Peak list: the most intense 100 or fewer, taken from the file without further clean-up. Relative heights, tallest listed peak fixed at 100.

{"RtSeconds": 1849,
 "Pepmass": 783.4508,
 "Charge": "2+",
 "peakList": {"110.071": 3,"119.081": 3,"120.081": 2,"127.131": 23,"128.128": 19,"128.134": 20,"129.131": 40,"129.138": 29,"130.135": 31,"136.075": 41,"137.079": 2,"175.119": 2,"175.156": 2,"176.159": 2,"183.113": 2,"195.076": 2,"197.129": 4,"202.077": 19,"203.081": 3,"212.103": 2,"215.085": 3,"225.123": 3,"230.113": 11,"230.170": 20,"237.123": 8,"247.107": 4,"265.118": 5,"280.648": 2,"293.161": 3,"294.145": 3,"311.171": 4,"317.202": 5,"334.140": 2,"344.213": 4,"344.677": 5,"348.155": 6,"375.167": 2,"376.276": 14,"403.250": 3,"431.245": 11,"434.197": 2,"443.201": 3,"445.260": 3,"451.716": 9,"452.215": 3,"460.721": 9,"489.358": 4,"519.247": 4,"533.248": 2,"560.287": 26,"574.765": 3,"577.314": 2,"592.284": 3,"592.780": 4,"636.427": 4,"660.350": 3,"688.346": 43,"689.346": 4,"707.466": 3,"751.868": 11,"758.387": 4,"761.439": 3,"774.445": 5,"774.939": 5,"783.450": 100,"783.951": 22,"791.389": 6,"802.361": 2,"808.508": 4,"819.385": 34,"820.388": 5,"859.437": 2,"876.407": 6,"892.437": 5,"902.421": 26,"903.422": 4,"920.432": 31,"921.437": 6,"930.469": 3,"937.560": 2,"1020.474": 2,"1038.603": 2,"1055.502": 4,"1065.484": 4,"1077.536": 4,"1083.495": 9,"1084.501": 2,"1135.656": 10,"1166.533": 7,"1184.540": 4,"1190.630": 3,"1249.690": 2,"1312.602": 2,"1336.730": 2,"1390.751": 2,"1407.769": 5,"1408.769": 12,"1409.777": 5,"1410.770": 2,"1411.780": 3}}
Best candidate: (tmt)-SNPTETAFLK(tmt)
Confidence: near certain, 99%
Other contenders: none close
Modifications: a TMT 6/10/11-plex tag on the N-terminus and a TMT 6/10/11-plex tag on K10
Calculated mass: 1564.8867 Da
Mass error: +0.3 ppm
Share of listed intensity explained: 45%
Cleavages seen: 9 of 9
Source protein: RNA polymerase sigma factor (EU348_13370, A0A411DP66)
Measured neutral mass: 1564.887 Da
Assigned peaks: 120.081 = imm. F, 127.131 = reporter ion, 128.128 = reporter ion, 128.134 = reporter ion, 129.131 = reporter ion, 129.138 = reporter ion, 130.135 = reporter ion, 230.170 = whole tag, 317.202 = b1, 376.276 = y1, 403.250 = a2, 431.245 = b2, 489.358 = y2, 636.427 = y3, 707.466 = y4, 758.387 = b5, 774.445 = precursor-18^2, 783.450 = precursor^2, 783.951 = precursor^2 13C, 808.508 = y5, 859.437 = b6, 930.469 = b7, 937.560 = y6, 1038.603 = y7, 1077.536 = b8, 1135.656 = y8, 1190.630 = b9, 1249.690 = y9

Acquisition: The analysed material came from Chryseobacterium sp. P567. Cells lysed in 8 M urea/1% SDS with sonication, BCA quantified, reduced, alkylated, digested; peptides TMT-labelled, pooled, fractionated by high-pH C18 UPLC; fractions analysed on Orbitrap Exploris 480. Sample conditions: strain: WX1; material: cells; time: 24 h; medium: doxycycline degradation medium. Proteolysis was carried out with trypsin. Peptides were fragmented with HCD and the spectra were recorded on Orbitrap Exploris 480.